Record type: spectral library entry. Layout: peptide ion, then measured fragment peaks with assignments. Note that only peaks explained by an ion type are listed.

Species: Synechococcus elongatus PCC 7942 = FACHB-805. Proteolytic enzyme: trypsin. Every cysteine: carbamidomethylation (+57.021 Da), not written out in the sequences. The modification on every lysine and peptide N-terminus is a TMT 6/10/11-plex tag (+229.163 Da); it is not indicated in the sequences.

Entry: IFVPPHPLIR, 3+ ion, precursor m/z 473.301
110.07: 150 <Imm-H>
120.08: 68 <Imm-F>
175.12: 255 <y1>
230.17: 836 <intact tag>
271.18: 83 <y2-NH3>
288.20: 57 <y2>
315.26: 71 <a1>
343.25: 212 <b1>
401.29: 69 <y3>
462.33: 50 <a2>
481.31: 100 <y4-NH3>
490.32: 671 <b2>
498.34: 673 <y4>
561.40: 120 <a3>
589.39: 1000 <b3>
635.40: 106 <y5>
732.45: 147 <y6>
829.50: 49 <y7>
Conf.: 99%

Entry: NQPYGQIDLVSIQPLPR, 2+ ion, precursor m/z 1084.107
136.08: 159 <Imm-Y>
158.09: 66 <y1-NH3>
175.12: 139 <y1>
230.17: 762 <intact tag>
255.15: 360 <y2-NH3>
272.17: 196 <y2>
316.22: 190 <a1>
339.20: 49 <internal IQP>
344.21: 818 <b1>
444.28: 462 <a2>
446.20: 73 <internal QPYG>
465.28: 59 <y4-NH3>
472.27: 1000 <b2>
482.31: 292 <y4>
569.32: 71 <b3>
610.37: 92 <y5>
674.32: 101 <internal PYGQID>
704.39: 82 <a4>
723.45: 54 <y6>
732.39: 142 <b4>
789.41: 96 <b5>
810.48: 155 <y7>
909.55: 76 <y8>
917.47: 167 <b6>
1022.64: 513 <y9>
1030.55: 57 <b7>
1075.60: 103 <parent-NH3²⁺>
1137.66: 137 <y10>
1145.58: 265 <b8>
1250.75: 87 <y11>
1258.66: 94 <b9>
1357.73: 53 <b10>
1358.74: 88 <b10 iso1>
1378.81: 51 <y12>
1426.76: 49 <b11-H2O>
1435.83: 189 <y13>
1436.83: 199 <y13 iso1>
1598.89: 85 <y14>
1599.90: 131 <y14 iso1>
1678.93: 52 <y15-NH3>
1695.95: 441 <y15>
1696.95: 744 <y15 iso1>
1806.99: 65 <y16-NH3>
Conf.: 99%